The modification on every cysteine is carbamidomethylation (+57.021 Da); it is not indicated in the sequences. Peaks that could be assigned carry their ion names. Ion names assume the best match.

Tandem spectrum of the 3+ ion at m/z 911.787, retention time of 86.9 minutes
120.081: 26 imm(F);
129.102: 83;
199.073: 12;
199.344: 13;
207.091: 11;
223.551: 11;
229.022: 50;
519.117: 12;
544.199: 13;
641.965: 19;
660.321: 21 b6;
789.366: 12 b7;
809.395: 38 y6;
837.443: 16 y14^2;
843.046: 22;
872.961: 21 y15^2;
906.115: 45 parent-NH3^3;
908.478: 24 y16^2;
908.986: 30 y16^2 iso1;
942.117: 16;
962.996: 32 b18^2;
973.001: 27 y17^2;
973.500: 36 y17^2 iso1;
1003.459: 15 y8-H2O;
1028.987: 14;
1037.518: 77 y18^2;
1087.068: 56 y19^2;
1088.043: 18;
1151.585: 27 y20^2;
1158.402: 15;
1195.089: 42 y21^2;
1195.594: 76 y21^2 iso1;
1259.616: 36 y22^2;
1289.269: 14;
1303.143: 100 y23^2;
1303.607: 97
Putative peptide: KSESEVEEAAAIIAQRPDNPREFF
Est. probability: 0.90
Chemical formula: C119H185N33O41
Theoretical neutral mass: 2732.3406 Da
Explained intensity: 64%
Protein match: Drebrin (DBN1, Q16643)
Organism: Homo sapiens
Order not fixed by the main ion series: A11-D18, N19-F24

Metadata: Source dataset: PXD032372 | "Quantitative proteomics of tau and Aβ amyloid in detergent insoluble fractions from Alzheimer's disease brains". The sample was obtained from Homo sapiens. Experimental condition: material: frontal cortex; clinical group: Alzheimer's disease. Digest: Lys-N. The peptide ions were fragmented by HCD; the mass spectrometer was Orbitrap Eclipse.